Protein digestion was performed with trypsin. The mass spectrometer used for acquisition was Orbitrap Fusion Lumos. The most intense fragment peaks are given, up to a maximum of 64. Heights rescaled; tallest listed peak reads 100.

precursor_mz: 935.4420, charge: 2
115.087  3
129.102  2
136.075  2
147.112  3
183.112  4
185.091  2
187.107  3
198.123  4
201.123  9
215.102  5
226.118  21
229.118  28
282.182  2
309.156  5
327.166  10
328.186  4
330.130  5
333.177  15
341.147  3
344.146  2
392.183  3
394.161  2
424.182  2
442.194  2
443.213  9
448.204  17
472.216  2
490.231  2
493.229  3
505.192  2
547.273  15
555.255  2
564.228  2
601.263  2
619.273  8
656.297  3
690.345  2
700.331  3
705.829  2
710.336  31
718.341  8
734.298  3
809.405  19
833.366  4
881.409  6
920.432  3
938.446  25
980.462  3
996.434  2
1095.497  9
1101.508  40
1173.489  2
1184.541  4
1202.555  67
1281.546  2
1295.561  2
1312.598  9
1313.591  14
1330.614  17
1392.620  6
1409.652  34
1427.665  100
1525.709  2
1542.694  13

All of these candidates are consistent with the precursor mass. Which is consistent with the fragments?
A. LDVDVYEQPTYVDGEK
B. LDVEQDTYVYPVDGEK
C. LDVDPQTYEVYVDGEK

C (LDVDPQTYEVYVDGEK). Matched fragment ions of the b and y series: 10 for A, 7 for B and 15 for C.

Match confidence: near certain, 99%
Peak identities:
1427.665 → y12
1202.555 → y10
1101.508 → y9
1409.652 → y12-H2O
710.336 → y6
229.118 → b2
938.446 → y8
226.118 → internal PQ
809.405 → y7
448.204 → y4
1330.614 → y11
333.177 → y3
547.273 → y5
1313.591 → y11-NH3
1542.694 → y13
327.166 → internal PQT
443.213 → b4
1312.598 → y11-H2O
201.123 → a2
619.273 → internal PQTYE
718.341 → internal PQTYEV
330.130 → internal DVD
309.156 → internal PQT-H2O
215.102 → internal DV
1184.541 → y10-H2O
198.123 → internal PQ-CO
328.186 → b3
493.229 → internal TYEV
147.112 → y1
187.107 → internal DV-CO
341.147 → internal DPQ
920.432 → y8-H2O
392.183 → internal YEV
394.161 → internal TYE
705.829 → y12-NH3 2+
490.231 → internal PQTY
129.102 → y1-H2O
136.075 → Imm-Y
442.194 → internal DPQT